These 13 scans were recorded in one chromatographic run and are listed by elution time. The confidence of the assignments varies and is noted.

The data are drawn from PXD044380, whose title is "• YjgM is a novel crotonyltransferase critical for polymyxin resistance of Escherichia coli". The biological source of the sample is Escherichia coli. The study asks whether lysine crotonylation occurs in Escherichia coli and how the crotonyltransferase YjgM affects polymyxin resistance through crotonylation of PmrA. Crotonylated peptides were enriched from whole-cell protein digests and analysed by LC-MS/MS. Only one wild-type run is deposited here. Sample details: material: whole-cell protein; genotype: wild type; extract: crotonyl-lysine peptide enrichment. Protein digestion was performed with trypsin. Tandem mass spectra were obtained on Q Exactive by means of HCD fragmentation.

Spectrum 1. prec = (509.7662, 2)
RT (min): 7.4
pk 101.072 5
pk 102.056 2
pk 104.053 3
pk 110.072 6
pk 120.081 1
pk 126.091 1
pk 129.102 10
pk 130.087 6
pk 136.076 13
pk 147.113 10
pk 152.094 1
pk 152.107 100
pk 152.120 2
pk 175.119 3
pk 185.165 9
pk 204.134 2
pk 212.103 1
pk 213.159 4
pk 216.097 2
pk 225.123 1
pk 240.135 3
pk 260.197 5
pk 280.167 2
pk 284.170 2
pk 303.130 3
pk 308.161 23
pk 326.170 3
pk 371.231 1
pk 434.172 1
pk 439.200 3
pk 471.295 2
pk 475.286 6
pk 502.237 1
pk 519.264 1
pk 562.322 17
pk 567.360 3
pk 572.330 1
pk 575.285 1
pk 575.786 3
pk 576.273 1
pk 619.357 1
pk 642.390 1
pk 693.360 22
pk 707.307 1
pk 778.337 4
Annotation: y1 147.11, y2 260.20, y4 475.29, y5 562.32, y6 693.36, b2 326.17, y1-18 129.10, y1-17 130.09, y3-17 371.23, b2-18 308.16, b3-18 439.20, a1 102.06, int. SSQ 303.13, int. MSSQ 434.17, int. K[+68.0262]MSS 502.24, Q immonium 101.07, M immonium 104.05
Putative IDs:
1) EK[+68.0262]MSSQLK (95%)
Mass error: +1.3 ppm
Taxon: Escherichia coli

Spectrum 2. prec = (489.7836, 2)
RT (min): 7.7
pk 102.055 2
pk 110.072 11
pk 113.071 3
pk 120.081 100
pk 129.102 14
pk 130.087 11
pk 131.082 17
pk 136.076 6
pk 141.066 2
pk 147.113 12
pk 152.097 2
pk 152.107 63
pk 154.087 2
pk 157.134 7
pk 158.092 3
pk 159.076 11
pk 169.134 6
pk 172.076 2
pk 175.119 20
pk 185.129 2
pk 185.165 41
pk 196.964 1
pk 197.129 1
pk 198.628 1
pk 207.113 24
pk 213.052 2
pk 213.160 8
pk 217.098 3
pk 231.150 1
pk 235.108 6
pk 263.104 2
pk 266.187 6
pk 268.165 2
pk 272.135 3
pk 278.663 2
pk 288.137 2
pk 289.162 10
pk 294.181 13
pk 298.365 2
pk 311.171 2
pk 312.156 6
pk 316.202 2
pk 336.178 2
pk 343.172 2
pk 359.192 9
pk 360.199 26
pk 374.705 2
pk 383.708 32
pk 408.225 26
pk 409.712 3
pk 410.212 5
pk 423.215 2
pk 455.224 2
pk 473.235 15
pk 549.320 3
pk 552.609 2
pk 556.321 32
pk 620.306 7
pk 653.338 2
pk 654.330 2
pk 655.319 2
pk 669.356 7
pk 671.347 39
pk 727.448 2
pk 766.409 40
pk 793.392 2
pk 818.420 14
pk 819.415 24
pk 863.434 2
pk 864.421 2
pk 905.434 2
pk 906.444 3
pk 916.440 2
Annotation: y1 147.11, y3 359.19, y4 473.24, y5 669.36, y6 766.41, y6^2+ 383.71, b2 213.16, y1-18 129.10, y1-17 130.09, y4-18 455.22, y6-18^2+ 374.71, a2 185.17, int. PK[+68.0262]N 408.23, int. PK[+68.0262]NPD 620.31
Putative IDs:
1) VLPK[+68.0262]NPDK (85%)
Mass error: -2.0 ppm
Taxon: Escherichia coli

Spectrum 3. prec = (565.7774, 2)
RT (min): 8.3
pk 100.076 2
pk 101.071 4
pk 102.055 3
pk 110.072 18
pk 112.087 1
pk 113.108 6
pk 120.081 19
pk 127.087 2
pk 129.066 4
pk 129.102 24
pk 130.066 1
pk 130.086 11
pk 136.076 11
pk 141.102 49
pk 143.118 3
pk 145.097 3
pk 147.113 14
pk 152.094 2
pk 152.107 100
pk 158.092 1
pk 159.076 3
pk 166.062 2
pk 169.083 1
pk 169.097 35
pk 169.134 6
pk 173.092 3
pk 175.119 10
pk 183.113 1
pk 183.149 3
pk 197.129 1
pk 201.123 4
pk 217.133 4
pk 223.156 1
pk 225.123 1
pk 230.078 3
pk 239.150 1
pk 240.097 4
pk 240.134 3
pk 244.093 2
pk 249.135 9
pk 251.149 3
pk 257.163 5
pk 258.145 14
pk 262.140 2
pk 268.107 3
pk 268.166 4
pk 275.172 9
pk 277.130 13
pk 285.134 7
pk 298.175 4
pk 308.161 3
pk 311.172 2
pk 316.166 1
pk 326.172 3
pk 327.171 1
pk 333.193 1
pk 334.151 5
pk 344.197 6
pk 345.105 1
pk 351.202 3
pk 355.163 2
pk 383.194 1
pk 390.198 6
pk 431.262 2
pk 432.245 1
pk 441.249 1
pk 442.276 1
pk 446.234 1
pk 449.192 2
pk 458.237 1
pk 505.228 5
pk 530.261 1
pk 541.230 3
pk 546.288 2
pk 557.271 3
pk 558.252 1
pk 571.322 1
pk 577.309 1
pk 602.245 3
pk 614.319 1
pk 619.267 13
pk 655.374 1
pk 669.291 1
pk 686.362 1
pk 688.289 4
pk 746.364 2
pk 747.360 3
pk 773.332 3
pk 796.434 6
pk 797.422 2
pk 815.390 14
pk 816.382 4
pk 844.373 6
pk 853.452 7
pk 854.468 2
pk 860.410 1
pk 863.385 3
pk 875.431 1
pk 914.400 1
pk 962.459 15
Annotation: y1 147.11, y2 262.14, y4 505.23, y1-18 129.10, y1-17 130.09, y5-18 602.25, a1 169.13, p-17^2+ 557.27, E immonium 102.06
Putative IDs:
1) K[+68.0262]WKDNEDK (35%)
2) KWK[+68.0262]DNEDK (15%)
The doubt is over which residue is modified.

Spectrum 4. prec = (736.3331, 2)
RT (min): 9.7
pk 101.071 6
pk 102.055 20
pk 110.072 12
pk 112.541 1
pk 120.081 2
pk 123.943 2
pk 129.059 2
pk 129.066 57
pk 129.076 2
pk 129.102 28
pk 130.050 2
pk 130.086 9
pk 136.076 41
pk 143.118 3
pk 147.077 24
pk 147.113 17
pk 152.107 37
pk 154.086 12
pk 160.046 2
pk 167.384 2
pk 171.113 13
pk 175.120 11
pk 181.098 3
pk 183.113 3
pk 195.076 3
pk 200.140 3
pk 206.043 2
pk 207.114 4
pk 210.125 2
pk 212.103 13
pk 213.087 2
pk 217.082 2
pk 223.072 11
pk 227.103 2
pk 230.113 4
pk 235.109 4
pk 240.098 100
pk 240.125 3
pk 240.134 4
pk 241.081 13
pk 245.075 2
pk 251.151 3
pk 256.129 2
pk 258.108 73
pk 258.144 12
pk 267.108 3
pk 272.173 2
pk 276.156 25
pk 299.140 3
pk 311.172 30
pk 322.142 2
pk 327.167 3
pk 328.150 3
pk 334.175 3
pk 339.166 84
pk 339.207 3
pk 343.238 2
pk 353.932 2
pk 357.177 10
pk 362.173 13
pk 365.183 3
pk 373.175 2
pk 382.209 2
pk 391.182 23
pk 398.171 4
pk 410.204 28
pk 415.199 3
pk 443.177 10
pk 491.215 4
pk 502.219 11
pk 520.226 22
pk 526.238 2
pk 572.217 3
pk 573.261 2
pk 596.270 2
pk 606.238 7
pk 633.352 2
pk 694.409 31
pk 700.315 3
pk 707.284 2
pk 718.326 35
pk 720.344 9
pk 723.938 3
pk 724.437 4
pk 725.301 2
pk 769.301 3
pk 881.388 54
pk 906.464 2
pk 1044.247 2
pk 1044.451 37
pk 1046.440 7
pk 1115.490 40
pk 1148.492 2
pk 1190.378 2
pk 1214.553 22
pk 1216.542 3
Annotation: none
Putative IDs: no reliable match

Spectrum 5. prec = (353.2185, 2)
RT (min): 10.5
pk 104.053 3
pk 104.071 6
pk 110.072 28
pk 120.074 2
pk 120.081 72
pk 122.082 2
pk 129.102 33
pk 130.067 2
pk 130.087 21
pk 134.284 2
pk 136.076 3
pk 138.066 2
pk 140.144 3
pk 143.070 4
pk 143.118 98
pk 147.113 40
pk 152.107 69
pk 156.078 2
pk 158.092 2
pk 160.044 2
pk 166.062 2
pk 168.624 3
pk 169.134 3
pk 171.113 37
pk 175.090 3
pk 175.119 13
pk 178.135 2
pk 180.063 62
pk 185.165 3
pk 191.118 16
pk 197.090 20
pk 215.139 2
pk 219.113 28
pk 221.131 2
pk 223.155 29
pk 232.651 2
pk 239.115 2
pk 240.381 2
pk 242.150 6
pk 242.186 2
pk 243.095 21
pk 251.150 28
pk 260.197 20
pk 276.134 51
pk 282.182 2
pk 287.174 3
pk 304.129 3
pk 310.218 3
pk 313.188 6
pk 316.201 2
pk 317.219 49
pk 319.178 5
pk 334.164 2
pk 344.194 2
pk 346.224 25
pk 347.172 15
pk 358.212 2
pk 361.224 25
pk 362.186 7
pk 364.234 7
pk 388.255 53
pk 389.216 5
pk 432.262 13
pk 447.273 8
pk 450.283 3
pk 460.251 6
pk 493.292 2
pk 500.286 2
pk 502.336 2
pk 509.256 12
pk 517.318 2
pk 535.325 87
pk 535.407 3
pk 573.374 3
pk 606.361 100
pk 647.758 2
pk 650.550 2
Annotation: y1 147.11, y2 260.20, y3 317.22, y4 388.26, y5 535.33, y6 606.36, b2 171.11, b4 389.22, y1-18 129.10, y1-17 130.09, y2-18 242.19, a2 143.12, a4 361.22, int. AF-28 191.12, int. AF 219.11, int. AGL 242.15, int. FAG 276.13, int. AFAG 347.17, F immonium 120.08
Putative IDs:
1) VAFAGLK (95%)
Mass error: +0.5 ppm

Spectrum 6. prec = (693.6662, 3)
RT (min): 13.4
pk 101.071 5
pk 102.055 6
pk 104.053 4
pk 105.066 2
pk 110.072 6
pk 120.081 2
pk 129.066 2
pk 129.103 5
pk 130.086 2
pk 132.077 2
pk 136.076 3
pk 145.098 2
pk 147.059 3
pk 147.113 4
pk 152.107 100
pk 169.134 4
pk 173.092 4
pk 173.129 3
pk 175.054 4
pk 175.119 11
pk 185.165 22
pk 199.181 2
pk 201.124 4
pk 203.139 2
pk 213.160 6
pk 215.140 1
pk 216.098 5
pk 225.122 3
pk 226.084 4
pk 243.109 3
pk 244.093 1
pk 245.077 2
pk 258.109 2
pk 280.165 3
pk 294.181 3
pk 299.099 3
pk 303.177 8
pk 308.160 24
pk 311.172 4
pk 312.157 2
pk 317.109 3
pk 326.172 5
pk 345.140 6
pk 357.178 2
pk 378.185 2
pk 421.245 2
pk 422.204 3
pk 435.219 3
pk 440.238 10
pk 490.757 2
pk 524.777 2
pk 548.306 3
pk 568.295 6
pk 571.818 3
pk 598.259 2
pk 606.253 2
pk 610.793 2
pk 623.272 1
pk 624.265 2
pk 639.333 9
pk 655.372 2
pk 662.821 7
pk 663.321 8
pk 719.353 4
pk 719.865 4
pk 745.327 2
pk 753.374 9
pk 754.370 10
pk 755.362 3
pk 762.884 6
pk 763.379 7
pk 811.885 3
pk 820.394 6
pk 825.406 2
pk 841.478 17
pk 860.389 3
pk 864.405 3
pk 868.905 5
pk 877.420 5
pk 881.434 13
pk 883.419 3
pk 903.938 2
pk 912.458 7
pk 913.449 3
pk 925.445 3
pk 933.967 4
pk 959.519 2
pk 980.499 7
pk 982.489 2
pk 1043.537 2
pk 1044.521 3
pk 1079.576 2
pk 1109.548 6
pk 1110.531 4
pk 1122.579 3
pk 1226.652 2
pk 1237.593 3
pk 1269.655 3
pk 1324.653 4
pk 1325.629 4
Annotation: none
Putative IDs: no confident match

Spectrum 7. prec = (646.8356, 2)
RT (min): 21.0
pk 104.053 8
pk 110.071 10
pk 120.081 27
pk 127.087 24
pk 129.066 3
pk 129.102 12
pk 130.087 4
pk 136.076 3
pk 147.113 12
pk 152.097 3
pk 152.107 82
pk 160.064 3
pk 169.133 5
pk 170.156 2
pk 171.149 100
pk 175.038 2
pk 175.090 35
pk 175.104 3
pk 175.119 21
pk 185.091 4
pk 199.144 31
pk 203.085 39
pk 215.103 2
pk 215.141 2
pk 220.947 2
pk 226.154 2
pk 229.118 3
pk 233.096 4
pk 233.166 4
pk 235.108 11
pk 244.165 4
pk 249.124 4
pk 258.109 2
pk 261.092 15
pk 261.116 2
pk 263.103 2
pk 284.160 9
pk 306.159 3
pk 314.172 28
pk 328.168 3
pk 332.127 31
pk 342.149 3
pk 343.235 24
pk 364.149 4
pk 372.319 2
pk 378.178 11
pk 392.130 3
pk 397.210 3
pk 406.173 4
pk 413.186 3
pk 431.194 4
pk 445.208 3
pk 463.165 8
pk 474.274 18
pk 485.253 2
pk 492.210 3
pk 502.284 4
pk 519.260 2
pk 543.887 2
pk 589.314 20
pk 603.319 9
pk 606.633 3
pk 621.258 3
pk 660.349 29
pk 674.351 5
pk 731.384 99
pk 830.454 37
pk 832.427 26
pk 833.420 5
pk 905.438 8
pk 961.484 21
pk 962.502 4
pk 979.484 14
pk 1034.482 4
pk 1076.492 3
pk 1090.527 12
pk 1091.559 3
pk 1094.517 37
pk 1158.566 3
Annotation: none
Putative IDs: unassigned

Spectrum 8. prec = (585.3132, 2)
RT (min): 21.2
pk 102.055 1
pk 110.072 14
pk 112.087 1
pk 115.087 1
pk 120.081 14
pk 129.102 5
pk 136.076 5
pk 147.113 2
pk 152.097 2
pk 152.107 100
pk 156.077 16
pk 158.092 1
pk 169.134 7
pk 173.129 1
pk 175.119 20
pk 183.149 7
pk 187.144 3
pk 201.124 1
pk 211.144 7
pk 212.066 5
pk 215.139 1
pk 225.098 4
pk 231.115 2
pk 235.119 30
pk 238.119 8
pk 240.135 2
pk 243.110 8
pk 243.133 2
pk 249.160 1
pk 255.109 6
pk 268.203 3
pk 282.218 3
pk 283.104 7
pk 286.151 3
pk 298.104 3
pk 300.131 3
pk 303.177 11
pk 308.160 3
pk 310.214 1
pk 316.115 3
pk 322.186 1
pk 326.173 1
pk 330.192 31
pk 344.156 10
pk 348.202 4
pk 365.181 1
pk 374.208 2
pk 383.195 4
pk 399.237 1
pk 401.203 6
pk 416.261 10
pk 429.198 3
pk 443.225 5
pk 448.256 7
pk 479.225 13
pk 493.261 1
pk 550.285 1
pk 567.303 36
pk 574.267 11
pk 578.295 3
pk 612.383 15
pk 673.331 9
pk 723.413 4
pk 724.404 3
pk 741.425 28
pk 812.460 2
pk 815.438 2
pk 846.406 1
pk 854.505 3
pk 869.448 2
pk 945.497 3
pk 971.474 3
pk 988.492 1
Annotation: none
Putative IDs: no reliable match

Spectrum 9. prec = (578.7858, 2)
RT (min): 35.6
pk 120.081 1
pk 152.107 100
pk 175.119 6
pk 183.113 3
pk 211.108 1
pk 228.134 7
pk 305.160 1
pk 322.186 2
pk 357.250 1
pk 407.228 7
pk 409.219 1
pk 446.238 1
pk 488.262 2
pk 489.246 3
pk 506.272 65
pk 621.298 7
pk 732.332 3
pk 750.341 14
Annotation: none
Putative IDs: unknown

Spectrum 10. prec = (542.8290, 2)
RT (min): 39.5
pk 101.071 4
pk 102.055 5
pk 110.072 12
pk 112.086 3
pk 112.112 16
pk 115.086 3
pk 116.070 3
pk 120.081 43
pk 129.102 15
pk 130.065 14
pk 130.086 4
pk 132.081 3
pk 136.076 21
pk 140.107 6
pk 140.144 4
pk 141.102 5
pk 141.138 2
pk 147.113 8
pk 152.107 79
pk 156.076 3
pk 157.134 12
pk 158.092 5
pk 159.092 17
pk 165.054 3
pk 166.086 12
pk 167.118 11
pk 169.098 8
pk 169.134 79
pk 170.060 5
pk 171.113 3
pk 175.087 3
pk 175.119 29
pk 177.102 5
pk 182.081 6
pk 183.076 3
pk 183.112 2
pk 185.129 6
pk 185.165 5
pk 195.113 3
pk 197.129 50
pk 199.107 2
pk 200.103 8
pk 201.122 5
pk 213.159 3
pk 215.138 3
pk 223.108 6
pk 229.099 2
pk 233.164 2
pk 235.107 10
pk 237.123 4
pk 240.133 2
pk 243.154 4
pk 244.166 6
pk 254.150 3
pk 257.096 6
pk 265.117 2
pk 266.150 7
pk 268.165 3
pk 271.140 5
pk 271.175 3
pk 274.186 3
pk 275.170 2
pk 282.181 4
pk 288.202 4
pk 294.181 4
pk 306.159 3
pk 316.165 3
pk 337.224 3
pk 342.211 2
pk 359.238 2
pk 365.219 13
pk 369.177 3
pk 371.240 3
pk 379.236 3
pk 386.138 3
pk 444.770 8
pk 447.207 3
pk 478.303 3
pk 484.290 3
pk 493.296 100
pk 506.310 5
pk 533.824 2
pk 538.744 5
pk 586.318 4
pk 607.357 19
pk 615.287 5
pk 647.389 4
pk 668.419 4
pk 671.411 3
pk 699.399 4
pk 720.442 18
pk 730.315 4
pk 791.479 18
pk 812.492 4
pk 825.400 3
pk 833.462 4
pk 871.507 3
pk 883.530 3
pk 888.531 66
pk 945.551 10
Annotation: none
Putative IDs: not identified

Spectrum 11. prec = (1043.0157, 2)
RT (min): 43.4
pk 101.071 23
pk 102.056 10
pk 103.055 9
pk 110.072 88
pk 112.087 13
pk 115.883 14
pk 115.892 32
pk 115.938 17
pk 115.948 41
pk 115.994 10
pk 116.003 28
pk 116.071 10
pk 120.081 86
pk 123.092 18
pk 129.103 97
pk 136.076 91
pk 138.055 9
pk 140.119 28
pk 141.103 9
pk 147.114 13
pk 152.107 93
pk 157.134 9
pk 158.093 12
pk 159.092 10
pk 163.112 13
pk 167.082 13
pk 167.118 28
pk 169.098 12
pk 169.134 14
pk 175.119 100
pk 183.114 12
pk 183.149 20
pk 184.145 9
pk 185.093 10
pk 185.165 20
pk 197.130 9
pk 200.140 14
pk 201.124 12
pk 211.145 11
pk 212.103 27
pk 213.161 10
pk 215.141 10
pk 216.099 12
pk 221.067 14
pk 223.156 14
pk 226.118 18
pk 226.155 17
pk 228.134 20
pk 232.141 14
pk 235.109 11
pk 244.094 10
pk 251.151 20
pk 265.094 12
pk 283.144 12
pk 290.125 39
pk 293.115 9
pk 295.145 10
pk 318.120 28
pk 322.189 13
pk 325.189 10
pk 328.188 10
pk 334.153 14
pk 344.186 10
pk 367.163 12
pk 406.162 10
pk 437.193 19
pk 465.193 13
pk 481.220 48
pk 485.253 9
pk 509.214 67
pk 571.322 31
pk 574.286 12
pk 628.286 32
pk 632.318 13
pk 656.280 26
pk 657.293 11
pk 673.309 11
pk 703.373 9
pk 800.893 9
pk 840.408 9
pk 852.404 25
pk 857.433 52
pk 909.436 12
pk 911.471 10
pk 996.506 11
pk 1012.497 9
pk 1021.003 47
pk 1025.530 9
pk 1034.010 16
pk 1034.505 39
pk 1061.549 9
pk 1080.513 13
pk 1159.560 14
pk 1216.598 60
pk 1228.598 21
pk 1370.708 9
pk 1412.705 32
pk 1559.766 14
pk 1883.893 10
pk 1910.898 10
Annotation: none
Putative IDs: no reliable match

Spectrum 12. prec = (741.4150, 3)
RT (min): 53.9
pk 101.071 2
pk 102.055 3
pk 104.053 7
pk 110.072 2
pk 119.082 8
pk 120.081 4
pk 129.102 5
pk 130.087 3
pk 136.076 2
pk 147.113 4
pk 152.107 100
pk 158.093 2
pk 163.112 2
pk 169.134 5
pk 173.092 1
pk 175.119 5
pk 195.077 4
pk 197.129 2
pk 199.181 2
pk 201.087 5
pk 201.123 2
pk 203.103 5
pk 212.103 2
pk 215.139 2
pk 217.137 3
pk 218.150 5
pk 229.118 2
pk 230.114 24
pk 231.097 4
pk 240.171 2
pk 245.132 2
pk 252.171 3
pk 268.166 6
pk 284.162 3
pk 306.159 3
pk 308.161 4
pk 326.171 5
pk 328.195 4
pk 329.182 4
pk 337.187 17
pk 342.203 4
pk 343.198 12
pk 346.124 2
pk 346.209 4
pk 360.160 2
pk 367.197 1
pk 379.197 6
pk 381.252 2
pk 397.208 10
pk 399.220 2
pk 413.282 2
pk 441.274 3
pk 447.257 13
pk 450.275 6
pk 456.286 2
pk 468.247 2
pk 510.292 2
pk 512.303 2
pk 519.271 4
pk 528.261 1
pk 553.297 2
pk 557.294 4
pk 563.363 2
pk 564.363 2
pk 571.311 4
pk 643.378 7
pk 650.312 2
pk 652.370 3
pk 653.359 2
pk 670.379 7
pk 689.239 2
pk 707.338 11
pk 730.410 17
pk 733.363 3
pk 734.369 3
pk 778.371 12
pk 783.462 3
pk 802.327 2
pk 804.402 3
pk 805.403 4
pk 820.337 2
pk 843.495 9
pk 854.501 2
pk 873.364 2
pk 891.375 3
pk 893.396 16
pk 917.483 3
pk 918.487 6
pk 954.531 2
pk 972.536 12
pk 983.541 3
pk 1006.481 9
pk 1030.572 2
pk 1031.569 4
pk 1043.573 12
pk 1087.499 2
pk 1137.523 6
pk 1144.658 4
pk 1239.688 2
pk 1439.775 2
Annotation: none
Putative IDs: unknown

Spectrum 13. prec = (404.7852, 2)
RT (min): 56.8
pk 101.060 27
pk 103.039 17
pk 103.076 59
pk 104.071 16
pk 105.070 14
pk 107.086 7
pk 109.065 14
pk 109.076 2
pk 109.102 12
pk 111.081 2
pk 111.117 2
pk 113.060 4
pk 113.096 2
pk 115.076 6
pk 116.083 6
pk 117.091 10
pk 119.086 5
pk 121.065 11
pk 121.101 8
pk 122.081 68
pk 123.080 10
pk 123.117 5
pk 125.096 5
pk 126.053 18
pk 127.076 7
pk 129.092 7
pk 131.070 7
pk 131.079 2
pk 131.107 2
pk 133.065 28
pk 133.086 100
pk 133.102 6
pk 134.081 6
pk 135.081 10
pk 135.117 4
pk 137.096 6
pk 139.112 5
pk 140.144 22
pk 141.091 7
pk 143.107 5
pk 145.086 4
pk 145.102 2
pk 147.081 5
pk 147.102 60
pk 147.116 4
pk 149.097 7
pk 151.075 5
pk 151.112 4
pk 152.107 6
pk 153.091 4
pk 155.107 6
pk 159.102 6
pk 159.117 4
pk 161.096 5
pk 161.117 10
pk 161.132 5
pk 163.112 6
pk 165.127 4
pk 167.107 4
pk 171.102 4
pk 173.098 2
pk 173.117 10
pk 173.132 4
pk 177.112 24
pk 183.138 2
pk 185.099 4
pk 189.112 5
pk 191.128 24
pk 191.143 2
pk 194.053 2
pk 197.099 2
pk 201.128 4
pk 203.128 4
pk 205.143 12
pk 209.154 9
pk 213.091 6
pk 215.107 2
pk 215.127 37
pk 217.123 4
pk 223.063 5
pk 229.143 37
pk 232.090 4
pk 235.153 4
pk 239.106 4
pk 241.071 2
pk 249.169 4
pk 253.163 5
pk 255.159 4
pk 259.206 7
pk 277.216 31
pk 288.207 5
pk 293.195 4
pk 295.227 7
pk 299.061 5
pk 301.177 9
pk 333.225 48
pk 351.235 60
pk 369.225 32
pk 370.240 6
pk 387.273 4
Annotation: none
Putative IDs: unassigned